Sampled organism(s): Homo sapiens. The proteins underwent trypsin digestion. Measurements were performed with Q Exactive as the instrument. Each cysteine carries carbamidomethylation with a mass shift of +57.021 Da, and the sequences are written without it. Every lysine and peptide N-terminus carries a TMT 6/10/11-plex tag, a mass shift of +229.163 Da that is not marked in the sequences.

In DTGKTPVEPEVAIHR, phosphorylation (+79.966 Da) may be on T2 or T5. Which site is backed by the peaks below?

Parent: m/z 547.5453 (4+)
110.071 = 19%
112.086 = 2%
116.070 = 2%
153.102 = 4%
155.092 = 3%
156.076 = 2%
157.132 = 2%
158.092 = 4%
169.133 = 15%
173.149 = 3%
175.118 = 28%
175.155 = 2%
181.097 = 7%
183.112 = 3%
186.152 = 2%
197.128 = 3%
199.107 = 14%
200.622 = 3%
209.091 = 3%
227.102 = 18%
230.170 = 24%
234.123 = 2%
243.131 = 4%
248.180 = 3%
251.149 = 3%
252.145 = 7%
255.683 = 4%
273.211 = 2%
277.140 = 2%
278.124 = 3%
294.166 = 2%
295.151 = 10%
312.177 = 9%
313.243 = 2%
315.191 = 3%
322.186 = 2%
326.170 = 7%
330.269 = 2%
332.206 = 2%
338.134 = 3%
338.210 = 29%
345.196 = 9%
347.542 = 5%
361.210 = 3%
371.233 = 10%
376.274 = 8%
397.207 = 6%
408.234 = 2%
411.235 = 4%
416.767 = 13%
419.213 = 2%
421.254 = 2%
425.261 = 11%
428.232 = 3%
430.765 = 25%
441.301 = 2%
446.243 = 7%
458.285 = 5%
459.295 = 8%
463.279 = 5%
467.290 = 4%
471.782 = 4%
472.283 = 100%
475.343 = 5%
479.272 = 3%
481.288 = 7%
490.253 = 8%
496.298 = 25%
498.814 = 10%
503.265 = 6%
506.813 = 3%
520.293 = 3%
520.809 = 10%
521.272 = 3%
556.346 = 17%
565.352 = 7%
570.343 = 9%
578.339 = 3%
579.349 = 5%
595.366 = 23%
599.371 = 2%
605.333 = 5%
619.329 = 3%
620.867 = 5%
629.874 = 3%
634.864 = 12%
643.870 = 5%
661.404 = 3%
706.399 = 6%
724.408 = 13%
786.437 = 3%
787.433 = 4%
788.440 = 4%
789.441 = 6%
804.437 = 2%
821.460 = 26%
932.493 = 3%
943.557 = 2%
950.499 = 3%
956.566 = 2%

A fit to b4^2+ at 430.765, b2 at 446.243 and b3 at 503.265 is obtained with T5 and not with T2. DTGKT[+79.9663]PVEPEVAIHR, with T5 as the site.

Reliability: almost certain
Explained peaks: 110.071 = imm. H | 112.086 = imm. R-NH3 | 158.092 = y1-NH3 | 169.133 = PV-CO internal | 175.118 = y1 | 197.128 = PV internal | 199.107 = EP-CO internal | 209.091 = EP-H2O internal | 227.102 = EP internal | 230.170 = whole tag | 251.149 = IH internal | 294.166 = y2-H2O | 295.151 = y2-NH3 | 312.177 = y2 | 322.186 = AIH internal | 326.170 = PVE internal | 345.196 = b1 | 397.207 = PEVA internal | 408.234 = y3-NH3 | 411.235 = y7^2+ | 421.254 = VAIH internal | 425.261 = y3 | 428.232 = b2-H2O | 430.765 = b4^2+ | 446.243 = b2 | 472.283 = b5-H3PO4^2+ | 479.272 = y4-NH3 | 496.298 = y4 | 503.265 = b3 | 520.809 = b6-H3PO4^2+ | 521.272 = b5^2+ | 570.343 = b7-H3PO4^2+ | 578.339 = y5-NH3 | 595.366 = y5 | 619.329 = b7^2+ | 634.864 = b8-H3PO4^2+ | 706.399 = y6-H2O | 724.408 = y6 | 804.437 = y7-NH3 | 821.460 = y7 | 932.493 = y8-H2O | 943.557 = b5-H3PO4 | 950.499 = y8